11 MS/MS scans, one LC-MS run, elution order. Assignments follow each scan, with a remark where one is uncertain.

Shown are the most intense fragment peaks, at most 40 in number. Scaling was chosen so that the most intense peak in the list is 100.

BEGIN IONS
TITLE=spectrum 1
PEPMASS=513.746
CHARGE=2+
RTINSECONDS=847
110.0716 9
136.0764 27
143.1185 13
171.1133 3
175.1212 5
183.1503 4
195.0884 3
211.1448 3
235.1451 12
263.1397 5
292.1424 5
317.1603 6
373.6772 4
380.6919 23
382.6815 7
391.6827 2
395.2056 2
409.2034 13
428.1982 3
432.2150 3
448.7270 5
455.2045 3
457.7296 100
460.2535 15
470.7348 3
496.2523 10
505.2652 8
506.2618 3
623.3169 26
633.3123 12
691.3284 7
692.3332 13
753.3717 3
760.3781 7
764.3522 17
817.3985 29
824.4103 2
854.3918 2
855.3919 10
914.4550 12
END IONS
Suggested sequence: YVMHTYGR
Reliability: near certain
Intensity explained: 27% | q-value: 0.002
Peak labels: 175.1212 (y1) | 395.2056 (y3) | 496.2523 (y4) | 633.3123 (y5) | 317.1603 (y5²⁺) | 764.3522 (y6) | 382.6815 (y6²⁺) | 432.2150 (y7²⁺) | 263.1397 (b2) | 373.6772 (y6-H2O²⁺) | 235.1451 (a2) | 110.0716 (imm(H)) | 136.0764 (imm(Y))

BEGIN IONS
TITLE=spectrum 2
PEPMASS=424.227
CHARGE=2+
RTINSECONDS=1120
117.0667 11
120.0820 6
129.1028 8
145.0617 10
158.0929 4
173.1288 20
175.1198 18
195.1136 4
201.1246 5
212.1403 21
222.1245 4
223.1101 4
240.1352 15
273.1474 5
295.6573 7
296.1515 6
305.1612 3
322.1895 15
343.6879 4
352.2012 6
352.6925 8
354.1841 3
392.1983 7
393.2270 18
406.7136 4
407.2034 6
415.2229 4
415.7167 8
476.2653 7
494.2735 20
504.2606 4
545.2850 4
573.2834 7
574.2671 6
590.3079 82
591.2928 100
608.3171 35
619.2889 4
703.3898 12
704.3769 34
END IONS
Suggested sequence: unassigned

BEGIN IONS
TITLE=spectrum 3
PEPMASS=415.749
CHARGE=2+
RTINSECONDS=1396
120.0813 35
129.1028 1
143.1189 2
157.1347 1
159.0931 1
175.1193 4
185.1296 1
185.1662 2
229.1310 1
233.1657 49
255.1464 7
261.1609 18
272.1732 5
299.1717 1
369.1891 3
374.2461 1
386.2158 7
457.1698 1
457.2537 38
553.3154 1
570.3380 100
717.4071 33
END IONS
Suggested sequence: LFALNPR
Reliability: toss-up
Alternative assignments: LFLANPR, toss-up
The peaks leave doubt about the order of one residue pair.
Peak labels for the first candidate: 175.1193 (y1) | 272.1732 (y2) | 386.2158 (y3) | 570.3380 (y5) | 717.4071 (y6) | 261.1609 (b2) | 255.1464 (y2-NH3) | 369.1891 (y3-NH3) | 553.3154 (y5-NH3) | 233.1657 (a2) | 157.1347 (int(AL-CO)) | 185.1296 (int(AL)) | 299.1717 (int(ALN)) | 120.0813 (imm(F))

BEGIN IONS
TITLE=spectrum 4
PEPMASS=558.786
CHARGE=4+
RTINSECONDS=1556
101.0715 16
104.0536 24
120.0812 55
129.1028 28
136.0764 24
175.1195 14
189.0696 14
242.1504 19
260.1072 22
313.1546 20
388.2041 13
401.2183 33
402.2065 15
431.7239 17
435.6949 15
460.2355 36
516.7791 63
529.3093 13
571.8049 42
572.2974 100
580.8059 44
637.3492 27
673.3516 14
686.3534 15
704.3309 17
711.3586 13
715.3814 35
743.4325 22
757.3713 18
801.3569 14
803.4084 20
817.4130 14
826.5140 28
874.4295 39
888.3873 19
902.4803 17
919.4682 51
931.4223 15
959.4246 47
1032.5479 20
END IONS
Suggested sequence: T[Dehydrated]PERDGYSAIQLGFGEKPER
Reliability: long shot
Alternative assignments: TPERD[Dehydrated]GYSAIQLGFGEKPER, long shot; TPE[Dehydrated]RDGYSAIQLGFGEKPER, long shot
These differ only in where the modification sits.
Peak labels for the first candidate: 175.1195 (y1) | 401.2183 (y3) | 529.3093 (y4) | 715.3814 (y6) | 431.7239 (y7²⁺) | 919.4682 (y8) | 460.2355 (y8²⁺) | 1032.5479 (y9) | 516.7791 (y9²⁺) | 580.8059 (y10²⁺) | 637.3492 (y11²⁺) | 801.3569 (b7) | 888.3873 (b8) | 959.4246 (b9) | 571.8049 (y10-H2O²⁺) | 572.2974 (y10-NH3²⁺) | 817.4130 (y15-H2O²⁺) | 435.6949 (b8-H2O²⁺) | 242.1504 (int(IQ)) | 101.0715 (imm(Q)) | 120.0812 (imm(F)) | 136.0764 (imm(Y))

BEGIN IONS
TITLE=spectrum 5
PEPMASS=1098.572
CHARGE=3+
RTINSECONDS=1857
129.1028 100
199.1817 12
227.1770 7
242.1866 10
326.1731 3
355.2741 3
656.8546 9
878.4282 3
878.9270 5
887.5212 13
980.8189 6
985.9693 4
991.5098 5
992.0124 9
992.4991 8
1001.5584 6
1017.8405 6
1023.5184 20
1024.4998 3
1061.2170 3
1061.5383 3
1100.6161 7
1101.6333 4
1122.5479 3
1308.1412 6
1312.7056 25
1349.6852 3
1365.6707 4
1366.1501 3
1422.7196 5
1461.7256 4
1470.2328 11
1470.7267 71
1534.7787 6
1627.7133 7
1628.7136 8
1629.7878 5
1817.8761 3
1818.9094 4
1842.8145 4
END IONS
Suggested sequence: unassigned

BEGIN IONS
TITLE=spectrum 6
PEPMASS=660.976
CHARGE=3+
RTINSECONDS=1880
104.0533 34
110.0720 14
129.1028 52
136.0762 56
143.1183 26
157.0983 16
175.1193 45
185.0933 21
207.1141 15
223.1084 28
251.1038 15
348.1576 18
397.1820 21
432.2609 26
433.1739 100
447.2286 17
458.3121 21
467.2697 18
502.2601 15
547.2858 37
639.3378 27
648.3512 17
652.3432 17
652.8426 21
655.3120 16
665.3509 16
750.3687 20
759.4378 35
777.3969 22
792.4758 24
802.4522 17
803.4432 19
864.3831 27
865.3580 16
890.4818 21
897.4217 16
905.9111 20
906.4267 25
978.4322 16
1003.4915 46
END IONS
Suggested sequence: AVENAQVDIPEEMIQTR, carrying a potassium ion in place of a proton (+37.956 Da) at an undetermined site
Reliability: toss-up
Peak labels: 175.1193 (y1) | 648.3512 (y5) | 777.3969 (y6) | 906.4267 (y7) | 1003.4915 (y8) | 905.9111 (y15²⁺) | 865.3580 (b8) | 978.4322 (b9) | 143.1183 (a2) | 104.0533 (imm(M))

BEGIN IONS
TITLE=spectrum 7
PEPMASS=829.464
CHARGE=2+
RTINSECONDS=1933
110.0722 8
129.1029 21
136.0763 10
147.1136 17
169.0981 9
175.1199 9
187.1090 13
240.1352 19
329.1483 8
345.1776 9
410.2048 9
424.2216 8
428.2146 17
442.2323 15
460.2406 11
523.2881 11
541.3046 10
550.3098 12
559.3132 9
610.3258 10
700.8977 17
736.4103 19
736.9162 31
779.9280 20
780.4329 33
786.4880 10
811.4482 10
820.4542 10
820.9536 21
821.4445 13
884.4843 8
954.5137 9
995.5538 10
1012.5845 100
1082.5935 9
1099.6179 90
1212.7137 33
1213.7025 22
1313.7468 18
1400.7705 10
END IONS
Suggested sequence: VSASTLSPELREQLK
Reliability: near certain
Intensity explained: 78% | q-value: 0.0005
Peak labels: 147.1136 (y1) | 786.4880 (y6) | 1012.5845 (y8) | 1099.6179 (y9) | 550.3098 (y9²⁺) | 1212.7137 (y10) | 1313.7468 (y11) | 1400.7705 (y12) | 700.8977 (y12²⁺) | 736.4103 (y13²⁺) | 779.9280 (y14²⁺) | 187.1090 (b2) | 345.1776 (b4) | 559.3132 (b6) | 129.1029 (y1-H2O) | 995.5538 (y8-NH3) | 1082.5935 (y9-NH3) | 169.0981 (b2-H2O) | 240.1352 (b3-H2O) | 428.2146 (b5-H2O) | 541.3046 (b6-H2O) | 820.4542 (parent-H2O²⁺) | 820.9536 (parent-NH3²⁺) | 736.9162 (y13²⁺+i) | 780.4329 (y14²⁺+i)

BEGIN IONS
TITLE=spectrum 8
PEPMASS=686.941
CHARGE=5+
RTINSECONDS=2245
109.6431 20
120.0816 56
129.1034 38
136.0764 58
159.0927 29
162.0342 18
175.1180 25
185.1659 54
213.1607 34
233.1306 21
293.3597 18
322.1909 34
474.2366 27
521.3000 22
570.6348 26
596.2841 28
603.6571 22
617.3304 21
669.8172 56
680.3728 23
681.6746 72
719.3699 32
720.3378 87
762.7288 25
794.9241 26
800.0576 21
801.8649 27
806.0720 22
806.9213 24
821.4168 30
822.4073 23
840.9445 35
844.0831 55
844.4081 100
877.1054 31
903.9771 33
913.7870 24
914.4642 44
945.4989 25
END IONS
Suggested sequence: LVDLSYPLHRDAAVEFYTFEDEPGRDAFR isolated at M+2
Reliability: very likely
Intensity explained: 36%
Peak labels: 175.1180 (y1) | 322.1909 (y2) | 474.2366 (y8²⁺) | 596.2841 (y10²⁺) | 669.8172 (y11²⁺) | 720.3378 (y12²⁺) | 801.8649 (y13²⁺) | 213.1607 (b2) | 185.1659 (a2) | 120.0816 (imm(F)) | 136.0764 (imm(Y))

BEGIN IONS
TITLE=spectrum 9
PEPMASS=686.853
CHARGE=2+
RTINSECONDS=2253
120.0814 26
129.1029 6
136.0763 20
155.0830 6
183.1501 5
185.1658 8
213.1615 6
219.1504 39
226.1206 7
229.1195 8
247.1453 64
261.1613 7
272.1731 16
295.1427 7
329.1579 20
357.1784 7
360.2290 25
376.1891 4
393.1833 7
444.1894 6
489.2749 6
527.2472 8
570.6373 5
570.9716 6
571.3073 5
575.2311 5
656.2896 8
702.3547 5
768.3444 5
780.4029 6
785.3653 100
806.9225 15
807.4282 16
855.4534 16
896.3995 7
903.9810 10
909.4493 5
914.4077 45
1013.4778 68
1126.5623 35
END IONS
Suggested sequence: VFIVEPLMDGD[Dehydrated]R
Reliability: very likely
Intensity explained: 73% | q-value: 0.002
Peak labels: 329.1579 (y3) | 444.1894 (y4) | 575.2311 (y5) | 785.3653 (y7) | 393.1833 (y7²⁺) | 914.4077 (y8) | 1013.4778 (y9) | 1126.5623 (y10) | 247.1453 (b2) | 360.2290 (b3) | 768.3444 (y7-NH3) | 896.3995 (y8-H2O) | 219.1504 (a2) | 185.1658 (int(IV-CO)) | 213.1615 (int(IV)) | 229.1195 (int(VE)) | 261.1613 (int(FI)) | 489.2749 (int(FIVE)) | 120.0814 (imm(F))

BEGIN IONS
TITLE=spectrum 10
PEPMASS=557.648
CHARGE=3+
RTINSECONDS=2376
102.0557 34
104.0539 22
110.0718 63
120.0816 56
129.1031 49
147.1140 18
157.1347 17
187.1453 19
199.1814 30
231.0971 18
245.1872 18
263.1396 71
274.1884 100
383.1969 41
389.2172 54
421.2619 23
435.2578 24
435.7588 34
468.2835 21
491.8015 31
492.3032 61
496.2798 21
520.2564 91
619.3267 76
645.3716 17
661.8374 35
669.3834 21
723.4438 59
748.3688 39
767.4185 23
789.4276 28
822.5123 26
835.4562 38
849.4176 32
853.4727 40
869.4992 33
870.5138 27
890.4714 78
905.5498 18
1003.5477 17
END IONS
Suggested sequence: [Glu->pyro-Glu]-ELTGLKVVTEVMDVR
Reliability: long shot
Peak labels: 274.1884 (y2) | 389.2172 (y3) | 520.2564 (y4) | 619.3267 (y5) | 748.3688 (y6) | 849.4176 (y7) | 383.1969 (b4) | 496.2798 (b5) | 723.4438 (b7) | 822.5123 (b8) | 905.5498 (b9-H2O) | 468.2835 (a5) | 102.0557 (imm(E)) | 104.0539 (imm(M))

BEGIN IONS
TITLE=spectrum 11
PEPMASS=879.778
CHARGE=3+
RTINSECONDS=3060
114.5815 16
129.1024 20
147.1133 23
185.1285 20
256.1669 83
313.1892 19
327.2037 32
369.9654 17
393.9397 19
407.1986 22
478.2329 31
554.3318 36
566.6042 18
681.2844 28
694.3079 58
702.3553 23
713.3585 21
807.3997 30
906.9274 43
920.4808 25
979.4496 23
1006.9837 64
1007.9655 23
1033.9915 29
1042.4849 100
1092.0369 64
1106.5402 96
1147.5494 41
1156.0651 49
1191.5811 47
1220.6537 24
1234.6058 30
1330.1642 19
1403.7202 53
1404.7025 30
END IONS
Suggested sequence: AAIAQVASISANDPSIGELISEAMEK + a sodium ion in place of a proton (+21.982 Da) (site open)
Reliability: very likely
Peak labels: 147.1133 (y1) | 407.1986 (y3) | 478.2329 (y4) | 694.3079 (y6) | 807.3997 (y7) | 920.4808 (y8) | 1106.5402 (y10) | 1403.7202 (y13) | 702.3553 (y13²⁺) | 906.9274 (y17²⁺) | 1006.9837 (y19²⁺) | 1042.4849 (y20²⁺) | 1092.0369 (y21²⁺) | 1156.0651 (y22²⁺) | 1191.5811 (y23²⁺) | 256.1669 (b3) | 327.2037 (b4) | 554.3318 (b6) | 1234.6058 (b13) | 129.1024 (y1-H2O) | 1033.9915 (y20-NH3²⁺) | 1147.5494 (y22-NH3²⁺) | 185.1285 (int(AI)) | 313.1892 (int(IAQ))

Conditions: Sample from Desulfofundulus sp. TPOSR. The sample: strain: TPOSR (DSM 110707); genome: GCF_011393055.1; material: cells; treatment: lactate (20 mM) as electron donor; time: mid-exponential phase. Proteins were proteolysed with trypsin. Measured on Orbitrap Exploris 480 (HCD).